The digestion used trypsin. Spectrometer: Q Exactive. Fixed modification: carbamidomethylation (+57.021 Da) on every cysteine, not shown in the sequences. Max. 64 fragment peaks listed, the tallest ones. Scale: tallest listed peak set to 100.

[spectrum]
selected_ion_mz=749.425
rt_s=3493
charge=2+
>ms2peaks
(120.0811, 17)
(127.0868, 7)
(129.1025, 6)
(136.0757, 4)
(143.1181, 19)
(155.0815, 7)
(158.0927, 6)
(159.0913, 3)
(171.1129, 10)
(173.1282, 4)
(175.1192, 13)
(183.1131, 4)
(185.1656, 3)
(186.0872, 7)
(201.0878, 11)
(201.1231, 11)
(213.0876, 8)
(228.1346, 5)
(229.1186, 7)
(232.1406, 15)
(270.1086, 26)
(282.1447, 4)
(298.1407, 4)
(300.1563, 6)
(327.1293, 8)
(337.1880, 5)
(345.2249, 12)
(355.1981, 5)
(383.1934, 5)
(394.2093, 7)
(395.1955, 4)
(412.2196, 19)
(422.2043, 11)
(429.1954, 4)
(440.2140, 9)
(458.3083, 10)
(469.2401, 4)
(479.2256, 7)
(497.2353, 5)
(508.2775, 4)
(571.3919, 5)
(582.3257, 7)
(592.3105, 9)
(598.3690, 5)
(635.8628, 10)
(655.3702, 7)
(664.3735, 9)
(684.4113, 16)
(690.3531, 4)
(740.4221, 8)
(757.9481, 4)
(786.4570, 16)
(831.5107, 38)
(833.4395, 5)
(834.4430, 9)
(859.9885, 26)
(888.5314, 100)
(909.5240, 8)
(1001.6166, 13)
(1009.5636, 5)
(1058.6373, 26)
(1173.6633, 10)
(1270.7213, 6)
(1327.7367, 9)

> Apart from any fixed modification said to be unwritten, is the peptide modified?
None to report.

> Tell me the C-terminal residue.
R (arginine).

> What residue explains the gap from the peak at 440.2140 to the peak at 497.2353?
Observed difference: 57.0213. Matching residue: glycine (G). Residue mass: 57.0215.

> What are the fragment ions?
[(175.1192, "y1 +R"), (232.1406, "y2 +G"), (345.2249, "y3 +L"), (458.3083, "y4 +L"), (571.3919, "y5 +L"), (831.5107, "y7 +PY"), (888.5314, "y8 +G"), (1001.6166, "y9 +L"), (1058.6373, "y10 +G"), (1173.6633, "y11 +D"), (1270.7213, "y12 +P"), (635.8628, "y12²⁺"), (1327.7367, "y13 +G"), (664.3735, "y13²⁺"), (171.1129, "b2 +GI"), (228.1346, "b3 +G"), (440.2140, "b5 +PD"), (497.2353, "b6 +G"), (158.0927, "y1-NH3"), (655.3702, "y13-H2O²⁺"), (422.2043, "b5-H2O"), (479.2256, "b6-H2O"), (592.3105, "b7-H2O"), (143.1181, "a2"), (412.2196, "a5"), (469.2401, "a6"), (740.4221, "prec-H2O²⁺"), (127.0868, "internal GP-CO"), (155.0815, "internal GP"), (213.0876, "internal PD"), (270.1086, "internal GPD"), (327.1293, "internal GPDG"), (383.1934, "internal IGPD"), (136.0757, "imm. Y")]

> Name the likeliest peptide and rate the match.
GIGPDGLGPYLLLGR (confidence 99%)

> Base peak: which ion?
At m/z 888.5314: y8, corresponding to the last 8 residues (GPYLLLGR), charge 1+.

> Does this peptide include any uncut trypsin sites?
Zero.

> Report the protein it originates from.
Ribonuclease 3 (rnc, Q0RDN0), residues 96 to 110.

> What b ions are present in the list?
b2, b3, b5 and b6.